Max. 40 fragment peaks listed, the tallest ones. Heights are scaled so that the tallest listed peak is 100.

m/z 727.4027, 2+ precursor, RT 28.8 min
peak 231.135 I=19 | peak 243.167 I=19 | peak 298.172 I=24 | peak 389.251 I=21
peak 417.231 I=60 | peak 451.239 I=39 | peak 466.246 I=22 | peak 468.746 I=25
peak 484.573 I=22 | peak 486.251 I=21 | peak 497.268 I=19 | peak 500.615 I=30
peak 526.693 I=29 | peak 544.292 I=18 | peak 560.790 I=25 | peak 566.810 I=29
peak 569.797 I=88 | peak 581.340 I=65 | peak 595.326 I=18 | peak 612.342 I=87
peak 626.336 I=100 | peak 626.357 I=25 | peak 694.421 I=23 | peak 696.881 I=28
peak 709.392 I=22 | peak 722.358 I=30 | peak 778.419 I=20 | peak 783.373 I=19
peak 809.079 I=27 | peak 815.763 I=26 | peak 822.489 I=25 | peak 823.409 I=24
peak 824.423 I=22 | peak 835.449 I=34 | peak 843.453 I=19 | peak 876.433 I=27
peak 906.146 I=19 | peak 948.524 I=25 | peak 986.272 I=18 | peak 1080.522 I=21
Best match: TTLTSQQIHQILA - 99%
Share of listed intensity explained: 37%; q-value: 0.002; Precursor neutral mass: 1452.791 Da; Order taken from the database: L3-T4, S5-Q6, H9-Q10, L12-A13
Ion assignments: b11++ = 626.336 | b10++ = 569.797 | y5 = 581.340 | b4 = 417.231 | y11++ = 626.357 | y7 = 822.489 | b10-H2O++ = 560.790 | b3-H2O = 298.172 | y6 = 694.421 | b5-H2O = 486.251

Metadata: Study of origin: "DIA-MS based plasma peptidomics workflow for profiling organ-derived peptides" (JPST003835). Sample from Mus musculus. The sample: material: plasma; extract: endogenous peptide extract. These peptides were analyzed without prior protease digestion. Mass spectrometer: timsTOF HT.